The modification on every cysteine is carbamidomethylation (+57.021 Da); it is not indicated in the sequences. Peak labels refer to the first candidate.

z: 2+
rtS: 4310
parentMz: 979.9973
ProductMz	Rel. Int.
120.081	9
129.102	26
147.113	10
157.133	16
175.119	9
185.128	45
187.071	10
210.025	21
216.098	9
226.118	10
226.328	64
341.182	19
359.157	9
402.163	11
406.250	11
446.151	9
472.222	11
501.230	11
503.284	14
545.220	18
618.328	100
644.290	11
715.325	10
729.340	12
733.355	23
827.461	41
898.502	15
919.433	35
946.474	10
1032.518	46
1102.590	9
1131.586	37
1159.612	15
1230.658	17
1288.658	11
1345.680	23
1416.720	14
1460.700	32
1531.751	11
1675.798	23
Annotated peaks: 147.113 -> y1 +K | 406.250 -> y3 +KM | 618.328 -> y5 +PD | 733.355 -> y6 +D | 919.433 -> y7 +W | 1032.518 -> y8 +I | 1131.586 -> y9 +V | 1230.658 -> y10 +V | 1345.680 -> y11 +D | 1416.720 -> y12 +A | 1531.751 -> y13 +D | 1675.798 -> y15 +GS | 185.128 -> b2 +IA | 729.340 -> b8 | 129.102 -> y1-H2O | 157.133 -> a2 | 341.182 -> int. PDK | 359.157 -> int. VGSD | 472.222 -> int. PDKM
Plausible peptides:
1. IAVGSDADVVIWDPDKMK [confident, 99%]
PTMs: none
Chemical formula: C87H139N21O28S
Precursor mass error: -1.0 ppm
Matched intensity: 58%
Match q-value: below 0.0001
Protein's organism: Rattus norvegicus
Order not fixed by the main ion series: I1-A2, G4-S5, P14-D15, K16-M17
Likely interfering peptide: DATNVGDEGGFAPNILENK [z=2] - 187.071 -> b2 | 402.163 -> b4 | 501.230 -> b5 | 503.284 -> y4 | 827.461 -> y7 | 898.502 -> y8 | 1102.590 -> y10 | 1159.612 -> y11 | 1288.658 -> y12 | 1460.700 -> y14

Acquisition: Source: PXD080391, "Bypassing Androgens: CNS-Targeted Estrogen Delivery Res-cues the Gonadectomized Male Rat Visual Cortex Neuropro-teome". Material from Rattus norvegicus was analysed. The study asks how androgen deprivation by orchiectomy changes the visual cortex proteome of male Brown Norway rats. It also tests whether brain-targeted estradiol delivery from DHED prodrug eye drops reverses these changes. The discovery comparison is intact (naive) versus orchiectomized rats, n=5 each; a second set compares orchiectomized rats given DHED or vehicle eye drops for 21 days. Visual cortex homogenized in 8 M urea, reduced, alkylated, trypsin digested, C18 cleanup; nanoLC on PepMap Neo C18 with Orbitrap Exploris 480, positive mode, DDA (90 min gradient) and DIA (60 min, variable 8 m/z windows). The sample: strain: Brown Norway; material: visual cortex. Enzyme: trypsin. Note that the instrument was Orbitrap Exploris 480.